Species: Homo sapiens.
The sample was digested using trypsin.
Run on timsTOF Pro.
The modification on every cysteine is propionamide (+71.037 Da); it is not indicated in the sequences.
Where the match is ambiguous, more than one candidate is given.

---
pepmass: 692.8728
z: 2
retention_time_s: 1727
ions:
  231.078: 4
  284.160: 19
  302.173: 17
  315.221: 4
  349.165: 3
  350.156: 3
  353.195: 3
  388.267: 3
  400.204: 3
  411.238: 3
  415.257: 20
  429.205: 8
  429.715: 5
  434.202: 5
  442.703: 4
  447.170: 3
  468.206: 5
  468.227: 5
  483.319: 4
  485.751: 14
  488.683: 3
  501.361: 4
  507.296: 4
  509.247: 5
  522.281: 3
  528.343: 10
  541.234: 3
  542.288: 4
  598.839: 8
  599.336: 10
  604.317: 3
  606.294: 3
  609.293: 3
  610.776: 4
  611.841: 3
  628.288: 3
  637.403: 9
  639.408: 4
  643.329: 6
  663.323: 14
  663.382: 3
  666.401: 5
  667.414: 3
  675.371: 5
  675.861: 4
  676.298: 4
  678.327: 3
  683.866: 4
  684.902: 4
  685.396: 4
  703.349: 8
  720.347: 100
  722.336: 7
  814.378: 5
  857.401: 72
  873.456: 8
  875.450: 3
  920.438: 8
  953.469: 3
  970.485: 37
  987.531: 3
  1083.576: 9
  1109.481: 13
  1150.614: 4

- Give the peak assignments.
  y_2 +CR at 349.165, y_5 +GTV at 606.294, y_6 +G at 663.323, y_7 +G at 720.347, y_8 +H at 857.401, y_8^2+ at 429.205, y_9 +L at 970.485, y_9^2+ at 485.751, y_10 +I at 1083.576, y_10^2+ at 542.288, y_11^2+ +L at 598.839, b_3 +STL at 302.173, b_4 +I at 415.257, b_5 +L at 528.343, y_9-17 at 953.469, b_3-18 at 284.160, precursor-18^2+ at 683.866, y_11^2+ iso1 at 599.336

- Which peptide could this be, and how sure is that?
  {"STLILHGGGTVCR": "99%"}

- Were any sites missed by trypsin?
  No missed cleavages.

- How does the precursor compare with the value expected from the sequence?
  The error is +1.3 ppm, given a calculated m/z of 692.8719.

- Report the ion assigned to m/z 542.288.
  The signal at m/z 542.288 is annotated y_10^2+: the last 10 residues (ILHGGGTVCR), charge 2+.